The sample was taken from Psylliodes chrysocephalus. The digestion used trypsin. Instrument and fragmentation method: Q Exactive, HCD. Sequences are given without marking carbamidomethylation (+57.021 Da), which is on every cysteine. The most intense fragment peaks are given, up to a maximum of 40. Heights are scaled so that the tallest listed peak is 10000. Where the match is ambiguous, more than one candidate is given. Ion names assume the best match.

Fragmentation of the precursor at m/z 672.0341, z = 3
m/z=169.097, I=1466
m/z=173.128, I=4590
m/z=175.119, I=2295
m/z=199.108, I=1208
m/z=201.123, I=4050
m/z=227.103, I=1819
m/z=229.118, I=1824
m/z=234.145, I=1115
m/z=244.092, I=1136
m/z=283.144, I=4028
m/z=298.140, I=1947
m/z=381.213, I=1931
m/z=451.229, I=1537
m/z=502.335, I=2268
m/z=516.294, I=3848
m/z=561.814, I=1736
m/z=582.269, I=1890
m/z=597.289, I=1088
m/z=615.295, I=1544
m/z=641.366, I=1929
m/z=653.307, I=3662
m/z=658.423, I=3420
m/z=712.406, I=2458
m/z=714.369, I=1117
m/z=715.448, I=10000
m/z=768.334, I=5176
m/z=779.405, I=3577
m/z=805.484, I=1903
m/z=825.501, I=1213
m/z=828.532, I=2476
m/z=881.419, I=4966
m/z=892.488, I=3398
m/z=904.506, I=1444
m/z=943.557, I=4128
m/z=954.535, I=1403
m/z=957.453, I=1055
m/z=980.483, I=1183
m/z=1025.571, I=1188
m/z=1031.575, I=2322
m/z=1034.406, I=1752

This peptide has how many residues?
Residue count: 18.

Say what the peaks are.
234.15 [y2], 381.21 [y3], 641.37 [y5], 712.41 [y6], 954.54 [y8], 1025.57 [y9], 561.81 [y10^2], 201.12 [b2], 779.41 [b7], 892.49 [b8], 173.13 [a2], 298.14 [int(PAE)]

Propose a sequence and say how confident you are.
ISVNHLDIPAELAFIFSK [0.90]
Probably co-isolated: VTLDDAVENIDIGGVTLLR, charge 3, m/z 671.70; its peaks: 175.12 [y1], 502.34 [y4], 615.30 [b6], 658.42 [y6], 714.37 [b7], 715.45 [y7], 828.53 [y8], 943.56 [y9], 957.45 [b9]